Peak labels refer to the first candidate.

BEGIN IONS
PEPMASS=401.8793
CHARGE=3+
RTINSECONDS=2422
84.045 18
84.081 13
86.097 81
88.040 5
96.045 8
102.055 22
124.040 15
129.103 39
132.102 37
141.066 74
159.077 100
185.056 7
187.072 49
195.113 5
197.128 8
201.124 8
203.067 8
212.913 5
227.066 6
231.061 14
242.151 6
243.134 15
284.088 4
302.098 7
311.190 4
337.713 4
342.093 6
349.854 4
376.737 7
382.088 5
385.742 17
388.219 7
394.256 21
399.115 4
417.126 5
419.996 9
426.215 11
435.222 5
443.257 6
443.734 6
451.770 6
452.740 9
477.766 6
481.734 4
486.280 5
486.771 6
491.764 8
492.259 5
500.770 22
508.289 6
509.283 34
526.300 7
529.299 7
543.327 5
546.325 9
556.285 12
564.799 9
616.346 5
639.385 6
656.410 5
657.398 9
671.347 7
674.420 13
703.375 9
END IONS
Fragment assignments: 132.102 y(1) +L, 546.325 y(5), 674.420 y(6) +K, 337.713 y(6)++, 394.256 y(7)++ +L, 451.770 y(8)++ +D, 509.283 y(9)++ +D, 187.072 b(2) +GE, 302.098 b(3) +D, 417.126 b(4) +D, 242.151 y(2)-H2O, 243.134 y(2)-NH3, 529.299 y(5)-NH3, 656.410 y(6)-H2O, 657.398 y(6)-NH3, 385.742 y(7)-NH3++, 443.257 y(8)-NH3++, 500.770 y(9)-NH3++, 564.799 y(10)-H2O++, 284.088 b(3)-H2O, 399.115 b(4)-H2O, 159.077 a(2), 203.067 internal-DD-CO, 231.061 internal-DD, 84.045 imm E-H2O, 84.081 imm K-NH3, 86.097 imm L/I, 88.040 imm D, 102.055 imm E
Best hit: GEDDLKKGTQL
Assignment confidence: almost certain, 99%
Modified residues: none
Error: +1.5 ppm
Cleavages seen: 6 of 10
From protein: COP9 signalosome complex subunit 2 (COPS2, P61201)
Species: Homo sapiens
Neutral mass: 1202.616 Da
Order not fixed by the main ion series: G1-E2, K7-Q10

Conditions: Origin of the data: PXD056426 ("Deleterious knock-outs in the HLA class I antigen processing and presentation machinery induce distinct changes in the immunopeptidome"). Species sampled: Homo sapiens. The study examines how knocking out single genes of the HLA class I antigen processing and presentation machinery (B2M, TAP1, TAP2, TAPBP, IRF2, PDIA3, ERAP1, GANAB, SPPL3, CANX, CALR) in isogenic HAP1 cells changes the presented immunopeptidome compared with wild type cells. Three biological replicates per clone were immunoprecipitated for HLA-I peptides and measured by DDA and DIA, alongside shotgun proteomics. The sample: strain: HAP1; material: cultured cells; extract: HLA class I immunopeptides (W6/32 immunoprecipitation). Note that the peptides were measured with no protease digestion. Mass spectrometer Q Exactive HF, fragmentation HCD.